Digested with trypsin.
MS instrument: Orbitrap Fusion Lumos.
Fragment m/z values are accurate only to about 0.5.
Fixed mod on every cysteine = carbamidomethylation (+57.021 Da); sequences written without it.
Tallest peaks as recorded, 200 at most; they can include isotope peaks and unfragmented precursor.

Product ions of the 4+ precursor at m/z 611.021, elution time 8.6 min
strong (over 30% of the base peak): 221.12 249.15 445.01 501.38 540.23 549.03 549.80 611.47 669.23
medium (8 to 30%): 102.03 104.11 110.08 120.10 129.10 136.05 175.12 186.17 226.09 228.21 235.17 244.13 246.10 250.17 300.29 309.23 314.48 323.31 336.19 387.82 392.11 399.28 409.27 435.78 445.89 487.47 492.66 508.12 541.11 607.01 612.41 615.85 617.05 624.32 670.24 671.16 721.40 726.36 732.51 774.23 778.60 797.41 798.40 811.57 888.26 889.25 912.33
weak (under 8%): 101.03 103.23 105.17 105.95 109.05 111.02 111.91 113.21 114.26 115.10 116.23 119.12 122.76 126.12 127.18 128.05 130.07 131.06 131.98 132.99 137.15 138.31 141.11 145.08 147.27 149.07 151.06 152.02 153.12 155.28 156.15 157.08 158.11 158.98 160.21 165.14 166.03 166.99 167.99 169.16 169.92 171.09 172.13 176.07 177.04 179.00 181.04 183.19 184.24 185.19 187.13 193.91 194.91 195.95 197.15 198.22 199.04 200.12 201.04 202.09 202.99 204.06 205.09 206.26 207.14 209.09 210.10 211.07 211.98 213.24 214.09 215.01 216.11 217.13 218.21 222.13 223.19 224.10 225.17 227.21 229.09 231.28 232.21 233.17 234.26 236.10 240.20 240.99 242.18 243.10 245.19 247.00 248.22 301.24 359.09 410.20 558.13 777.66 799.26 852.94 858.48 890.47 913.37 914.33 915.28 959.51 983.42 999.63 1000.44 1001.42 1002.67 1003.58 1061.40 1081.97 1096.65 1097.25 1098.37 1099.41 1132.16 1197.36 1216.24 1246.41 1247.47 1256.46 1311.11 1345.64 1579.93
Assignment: [Gln->pyro-Glu]-QHSGDHENLMNVPSDKEMFSR
Chance of being right: 0.99
Mods: cyclisation to pyroglutamate on the N-terminus
Calculated mass: 2440.0536 Da
Share of listed intensity explained: 45%
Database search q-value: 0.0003
Measured neutral mass: 2440.055 Da
Residues whose order the peaks leave open: M10-P13, F19-S20
Assigned peaks:
m/z 104.11: imm M
m/z 110.08: imm H
m/z 111.91: b1
m/z 120.10: imm F
m/z 157.08: y1-H2O
m/z 175.12: y1
m/z 197.15: b4++
m/z 221.12: a2
m/z 244.13: y2-H2O
m/z 249.15: b2
m/z 323.31: b6++
m/z 336.19: b3
m/z 387.82: b7++
m/z 392.11: y3-NH3
m/z 399.28: y6++ or y10+++
m/z 409.27: y3
m/z 445.01: b8++
m/z 501.38: b9++
m/z 508.12: b5
m/z 540.23: y4
m/z 541.11: y4 iso1
m/z 549.03: b15+++ or y9++
m/z 669.23: y5
m/z 774.23: b7
m/z 797.41: y6
m/z 888.26: b8
m/z 912.33: y7
m/z 913.37: y7 iso1
m/z 983.42: b9-H2O
m/z 999.63: y8
m/z 1000.44: y8 iso1
m/z 1001.42: b9
m/z 1097.25: y19++